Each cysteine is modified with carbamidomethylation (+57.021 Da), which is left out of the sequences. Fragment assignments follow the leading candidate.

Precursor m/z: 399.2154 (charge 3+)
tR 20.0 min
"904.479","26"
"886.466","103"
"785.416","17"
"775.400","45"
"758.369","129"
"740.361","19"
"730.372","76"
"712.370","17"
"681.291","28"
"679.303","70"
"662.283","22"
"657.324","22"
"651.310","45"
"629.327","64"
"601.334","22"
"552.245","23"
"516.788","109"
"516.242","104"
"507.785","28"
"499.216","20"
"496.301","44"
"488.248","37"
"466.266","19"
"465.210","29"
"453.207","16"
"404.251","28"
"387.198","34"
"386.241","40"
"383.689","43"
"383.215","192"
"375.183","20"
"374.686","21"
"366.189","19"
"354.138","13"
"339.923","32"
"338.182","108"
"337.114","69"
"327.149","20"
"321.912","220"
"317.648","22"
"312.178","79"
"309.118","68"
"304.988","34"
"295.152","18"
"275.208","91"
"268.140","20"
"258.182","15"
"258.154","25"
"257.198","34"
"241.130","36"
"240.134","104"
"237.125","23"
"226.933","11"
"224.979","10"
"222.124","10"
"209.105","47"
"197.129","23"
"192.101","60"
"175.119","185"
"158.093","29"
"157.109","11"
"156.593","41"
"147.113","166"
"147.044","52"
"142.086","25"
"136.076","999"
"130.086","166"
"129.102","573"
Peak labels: 147.113: y1 | 275.208: y2 | 404.251: y3 | 466.266: y7++ | 516.788: y8++ | 679.303: b5 | 129.102: y1-H2O | 130.086: y1-NH3 | 257.198: y2-H2O | 258.182: y2-NH3 | 386.241: y3-H2O | 507.785: y8-H2O++ | 662.283: b5-NH3 | 237.125: a2 | 651.310: a5 | 387.198: TRE internal | 516.242: TREE internal | 136.076: Y immonium
Likeliest peptide: YTREEIEKK, 99%
Molecular formula: C52H86N14O18; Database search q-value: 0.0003; Protein: Lipoprotein (TDE_1702, Q73M09); Residues: 57-65; Organism: Treponema denticola; Observed mass: 1194.624 Da

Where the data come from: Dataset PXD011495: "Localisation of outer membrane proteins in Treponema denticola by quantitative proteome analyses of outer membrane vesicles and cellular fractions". This sample is of Treponema denticola ATCC 35405 origin. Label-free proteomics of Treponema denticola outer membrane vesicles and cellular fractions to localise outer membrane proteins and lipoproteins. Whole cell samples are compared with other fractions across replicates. Recorded for this sample: strain: ATCC 35405. For digestion, trypsin was used. The spectra were recorded on Q Exactive.